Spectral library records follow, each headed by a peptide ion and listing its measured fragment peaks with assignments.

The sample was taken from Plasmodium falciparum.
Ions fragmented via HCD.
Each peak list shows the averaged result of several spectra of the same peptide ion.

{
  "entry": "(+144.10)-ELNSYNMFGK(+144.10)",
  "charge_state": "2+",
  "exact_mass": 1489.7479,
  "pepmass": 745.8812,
  "mass": [110.07, 129.10, 132.08, 136.08, 145.11, 158.09, 163.12, 169.13, 175.05, 175.11, 175.12, 197.13, 211.01, 225.10, 226.12, 226.16, 228.18, 246.16, 246.19, 259.15, 271.18, 274.15, 278.11, 288.20, 289.10, 291.22, 301.20, 345.23, 348.24, 360.13, 374.25, 378.25, 387.24, 388.27, 392.26, 401.26, 402.25, 404.30, 405.26, 424.22, 424.28, 429.26, 430.31, 454.28, 456.26, 458.31, 472.30, 473.29, 491.33, 493.31, 495.30, 500.29, 501.28, 505.22, 505.29, 507.30, 542.34, 559.30, 560.31, 570.30, 578.31, 588.31, 590.25, 591.31, 602.40, 606.40, 607.40, 614.38, 626.35, 636.33, 637.85, 655.36, 696.42, 702.39, 703.32, 703.95, 706.35, 723.38, 724.95, 726.46, 728.38, 729.30, 733.37, 736.87, 736.94, 737.37, 739.39, 740.39, 751.37, 761.47, 792.42, 803.48, 848.40, 859.48, 865.42, 903.45, 983.52, 990.49, 996.46, 1104.53],
  "RelativeIntensity": [160, 60, 52, 270, 480, 61, 93, 58, 50, 56, 107, 56, 81, 51, 65, 43, 104, 158, 99, 64, 45, 131, 44, 73, 43, 1000, 53, 53, 829, 54, 48, 86, 215, 409, 288, 43, 87, 127, 57, 42, 42, 91, 63, 49, 49, 72, 81, 80, 46, 182, 833, 150, 410, 167, 45, 46, 41, 43, 96, 311, 42, 262, 41, 45, 88, 88, 89, 54, 373, 48, 207, 92, 125, 146, 128, 50, 67, 116, 45, 53, 54, 46, 102, 104, 52, 205, 44, 234, 80, 42, 45, 42, 46, 47, 254, 170, 134, 123, 79, 77],
  "assignment": ["", "", "", "immonium Y", "whole tag", "", "", "", "", "", "", "", "", "", "", "", "", "a1", "", "", "", "b1", "internal YN", "", "", "y1", "", "", "y2", "", "", "", "b2", "", "", "", "", "", "", "", "", "", "", "", "", "", "", "a3", "", "", "y3", "", "b3", "", "", "", "", "", "a4", "b4-H2O", "", "b4", "", "", "", "", "", "", "y4", "", "", "", "", "", "", "", "", "a5", "", "", "", "", "b5-H2O", "precursor-H2O++", "", "precursor-NH3++", "", "y5", "b5", "", "", "", "", "", "b6", "y6", "", "y7", "b7", "y8"]
}
ID confidence: 99%

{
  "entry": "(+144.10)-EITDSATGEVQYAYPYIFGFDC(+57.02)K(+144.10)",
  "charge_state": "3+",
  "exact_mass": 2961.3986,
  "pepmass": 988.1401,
  "mass": [110.07, 127.09, 129.07, 129.10, 136.08, 145.11, 155.08, 157.10, 159.08, 175.12, 183.11, 185.09, 187.07, 197.13, 201.12, 207.11, 211.11, 212.10, 228.13, 228.18, 229.12, 233.13, 235.11, 240.10, 240.13, 242.11, 261.12, 270.11, 274.15, 283.14, 286.14, 288.12, 291.22, 292.13, 363.17, 374.21, 387.24, 388.27, 404.30, 422.71, 424.19, 451.25, 451.73, 488.29, 493.28, 515.74, 524.75, 566.27, 574.28, 603.31, 672.33, 690.34, 713.34, 719.85, 743.37, 761.38, 770.36, 844.42, 862.43, 901.44, 917.43, 919.45, 1020.49, 1030.51, 1048.49, 1147.56, 1275.62, 1290.63, 1453.69],
  "RelativeIntensity": [242, 49, 27, 128, 943, 166, 109, 41, 62, 112, 87, 35, 155, 47, 64, 62, 74, 103, 237, 99, 87, 402, 57, 71, 58, 109, 498, 37, 122, 109, 78, 100, 544, 72, 124, 127, 144, 43, 72, 110, 38, 1000, 69, 105, 34, 177, 102, 307, 86, 522, 158, 235, 162, 158, 288, 335, 556, 138, 302, 121, 568, 244, 55, 206, 693, 183, 129, 326, 57],
  "assignment": ["", "", "", "", "immonium Y", "whole tag", "", "", "internal SA", "", "", "", "internal GE", "", "internal EV-CO", "internal YA-CO", "internal EV-H2O", "", "internal VQ", "", "internal EV", "internal YP-CO", "internal YA", "", "", "", "internal YP", "internal TGE-H2O", "b1", "", "internal GEV", "internal TGE", "y1", "internal QY", "internal QYA", "internal PYI", "b2", "", "", "", "internal YPY", "y2", "", "b3", "", "", "", "y3", "", "b4", "b5-H2O", "b5", "y4", "", "b6-H2O", "b6", "y5", "", "b7", "b8-H2O", "y6", "b8", "a9", "y7", "b9", "b10", "b11", "y9", "y10"]
}
ID confidence: 99%